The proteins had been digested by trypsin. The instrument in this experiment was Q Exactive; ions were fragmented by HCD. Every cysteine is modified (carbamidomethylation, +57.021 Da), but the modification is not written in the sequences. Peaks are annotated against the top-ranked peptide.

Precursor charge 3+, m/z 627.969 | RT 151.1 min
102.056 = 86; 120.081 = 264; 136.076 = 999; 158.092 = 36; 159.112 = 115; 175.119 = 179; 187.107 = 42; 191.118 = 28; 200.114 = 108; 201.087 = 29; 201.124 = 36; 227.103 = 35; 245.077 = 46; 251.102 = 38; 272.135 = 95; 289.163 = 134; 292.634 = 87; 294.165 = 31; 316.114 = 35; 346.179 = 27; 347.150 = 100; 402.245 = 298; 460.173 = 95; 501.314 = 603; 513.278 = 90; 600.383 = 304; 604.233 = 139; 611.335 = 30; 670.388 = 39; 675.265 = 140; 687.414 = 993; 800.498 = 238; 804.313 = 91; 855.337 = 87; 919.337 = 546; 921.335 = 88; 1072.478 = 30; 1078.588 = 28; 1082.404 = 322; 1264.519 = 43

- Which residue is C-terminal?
  Arginine (R).

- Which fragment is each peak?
  y1	175.12
y2	289.16
y3	402.25
y4	501.31
y5	600.38
y6	687.41
y7	800.50
y9	1078.59
b1	200.11
b2	347.15
b4	604.23
b5	675.27
b6	804.31
b7	919.34
b7(2+)	460.17
b8	1082.40
y1-17	158.09
y2-17	272.14
y6-17	670.39
b7-64	855.34
b10-18	1264.52
internal SV-28	159.11
internal SV	187.11
internal AE	201.09
internal LS	201.12
internal ED	245.08
internal AED	316.11
imm. E	102.06
imm. Y	136.08

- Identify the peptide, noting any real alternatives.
  [+43.0058]-RM[+15.9949]PCAEDYLSVVLNR
Reliability: 85%

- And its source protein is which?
  Albumin (ALB, Q28522), residues 461 to 475; the same sequence is also encoded elsewhere (other genes: 1).

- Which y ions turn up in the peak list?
  y1, y2, y3, y4, y5, y6, y7 and y9.

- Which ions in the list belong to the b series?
  b1, b2, b4, b5, b6, b7 and b8.